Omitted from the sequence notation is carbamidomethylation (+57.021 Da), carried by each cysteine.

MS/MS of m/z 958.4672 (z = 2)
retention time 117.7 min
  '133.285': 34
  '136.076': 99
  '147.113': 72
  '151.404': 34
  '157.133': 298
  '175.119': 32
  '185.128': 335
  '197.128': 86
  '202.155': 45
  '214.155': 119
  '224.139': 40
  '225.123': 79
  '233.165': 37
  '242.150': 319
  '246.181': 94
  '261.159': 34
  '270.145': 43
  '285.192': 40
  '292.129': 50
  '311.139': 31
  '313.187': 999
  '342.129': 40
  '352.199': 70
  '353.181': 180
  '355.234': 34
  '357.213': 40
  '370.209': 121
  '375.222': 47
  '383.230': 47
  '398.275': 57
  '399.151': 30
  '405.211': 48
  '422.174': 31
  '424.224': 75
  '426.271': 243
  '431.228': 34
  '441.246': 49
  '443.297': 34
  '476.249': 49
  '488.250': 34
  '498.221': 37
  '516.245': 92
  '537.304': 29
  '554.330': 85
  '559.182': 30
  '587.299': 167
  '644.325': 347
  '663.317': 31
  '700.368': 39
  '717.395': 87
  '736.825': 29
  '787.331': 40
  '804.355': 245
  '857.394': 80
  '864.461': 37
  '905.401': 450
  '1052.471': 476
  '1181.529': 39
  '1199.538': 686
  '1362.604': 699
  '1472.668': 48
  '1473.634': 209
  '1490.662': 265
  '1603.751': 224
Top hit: ALQLQYFFTCGPDEVK
Estimated probability: 0.99
PTMs: only the fixed ones; Theoretical neutral mass: 1914.9186 Da; Matched intensity: 85%; Measured neutral mass: 1914.920 Da
Peak labels:
147.11  y1
246.18  y2
375.22  y3
587.30  y5
644.33  y6
804.36  y7
905.40  y8
1052.47  y9
1199.54  y10
1362.60  y11
1490.66  y12
1603.75  y13
185.13  b2
313.19  b3
426.27  b4
554.33  b5
717.40  b6
864.46  b7
357.21  y3-H2O
787.33  y7-NH3
1181.53  y10-H2O
1473.63  y12-NH3
736.83  y12-H2O^2+
857.39  y14-H2O^2+
537.30  b5-NH3
700.37  b6-NH3
157.13  a2
285.19  a3
398.28  a4
214.16  internal LQ-CO
242.15  internal LQ
292.13  internal QY
311.14  internal YF
342.13  internal PDE
355.23  internal LQL
370.21  internal QLQ
399.15  internal GPDE
405.21  internal LQY
136.08  Y immonium

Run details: The sample originates from Nematostella vectensis. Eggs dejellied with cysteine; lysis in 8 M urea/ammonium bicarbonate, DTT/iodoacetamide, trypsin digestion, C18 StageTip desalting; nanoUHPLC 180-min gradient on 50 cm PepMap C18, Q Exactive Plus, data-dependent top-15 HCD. Digestion protease: trypsin. The method of fragmentation was HCD.